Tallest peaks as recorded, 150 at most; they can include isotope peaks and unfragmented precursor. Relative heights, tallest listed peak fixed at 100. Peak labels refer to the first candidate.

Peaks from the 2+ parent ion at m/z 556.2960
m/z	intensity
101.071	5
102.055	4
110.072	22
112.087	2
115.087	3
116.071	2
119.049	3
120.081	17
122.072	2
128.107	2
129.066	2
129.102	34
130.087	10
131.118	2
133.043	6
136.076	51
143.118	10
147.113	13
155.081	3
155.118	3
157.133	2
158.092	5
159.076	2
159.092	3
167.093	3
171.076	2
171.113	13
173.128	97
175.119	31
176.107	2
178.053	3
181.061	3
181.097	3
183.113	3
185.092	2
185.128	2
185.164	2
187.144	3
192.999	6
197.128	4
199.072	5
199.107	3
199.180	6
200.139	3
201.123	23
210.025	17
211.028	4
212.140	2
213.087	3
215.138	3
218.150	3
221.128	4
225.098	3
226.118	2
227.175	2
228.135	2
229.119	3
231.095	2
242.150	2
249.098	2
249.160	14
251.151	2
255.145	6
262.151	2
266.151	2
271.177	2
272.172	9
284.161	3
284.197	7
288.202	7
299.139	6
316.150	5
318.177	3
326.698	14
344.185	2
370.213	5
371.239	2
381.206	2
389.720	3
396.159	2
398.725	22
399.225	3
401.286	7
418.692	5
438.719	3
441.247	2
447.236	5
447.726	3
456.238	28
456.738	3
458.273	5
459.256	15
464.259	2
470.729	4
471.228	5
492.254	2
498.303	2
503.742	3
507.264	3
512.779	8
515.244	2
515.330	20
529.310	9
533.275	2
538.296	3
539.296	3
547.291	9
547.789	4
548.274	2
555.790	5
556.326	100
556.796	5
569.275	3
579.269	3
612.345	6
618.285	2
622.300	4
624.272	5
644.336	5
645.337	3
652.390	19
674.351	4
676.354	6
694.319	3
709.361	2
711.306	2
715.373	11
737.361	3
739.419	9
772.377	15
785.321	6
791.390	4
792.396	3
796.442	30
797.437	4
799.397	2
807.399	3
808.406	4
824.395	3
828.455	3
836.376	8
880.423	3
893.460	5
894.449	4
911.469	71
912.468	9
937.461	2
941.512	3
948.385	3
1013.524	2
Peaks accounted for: y1 +R 175.119; y2 +L 288.202; y3 +L 401.286; y4 +N 515.330; y5 +H 652.390; y5 2+ 326.698; y6 +S 739.419; y6 2+ 370.213; y7 +G 796.442; y7 2+ 398.725; y8 +D 911.469; y8 2+ 456.238; y9 2+ +L 512.779; b2 +SL 201.123; b3 +D 316.150; b6 2+ +GSH 299.139; b7 +N 711.306; b8 +L 824.395; y1-NH3 158.092; y2-NH3 271.177; y4-NH3 498.303; y7-H2O 2+ 389.720; y8-H2O 893.460; y8-NH3 894.449; y8-H2O 2+ 447.236; y8-NH3 2+ 447.726; b2-H2O 183.113; a2 173.128; precursor-H2O 2+ 547.291; int(LL-CO) 199.180; int(NL-CO) 200.139; int(SH) 225.098; int(LL) 227.175; int(NL) 228.135; int(LD) 229.119; int(GSHN) 396.159; immonium H 110.072; immonium R-NH3 112.087; y7 2+ iso1 399.225; y8 2+ iso1 456.738; precursor-H2O 2+ iso1 547.789; y8 iso1 912.468
Interpretation: SLDGSHNLLR
Confidence: 0.99
Chemical formula: C46H78N16O16
Monoisotopic mass: 1110.5782 Da
Error: -0.7 ppm
Bond coverage: 9 of 9
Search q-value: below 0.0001
Protein match: Leucine-rich repeat neuronal protein 4 (Lrrn4, P59383)
Taxon: Mus musculus
Precursor neutral mass: 1110.577 Da
Residues whose order the peaks leave open: none
Probably co-isolated: YLC[+57.0215]M[+15.9949]ASVPR [z=2] - y2 272.172; y3 371.239; y4 458.273; y5 529.310; y7 836.376

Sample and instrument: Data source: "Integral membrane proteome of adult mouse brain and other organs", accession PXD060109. Derived from Mus musculus. The sample: genotype: wild type; material: lung; extract: integral membrane fraction (carbonate-extracted); time: adult. The digest was prepared with trypsin.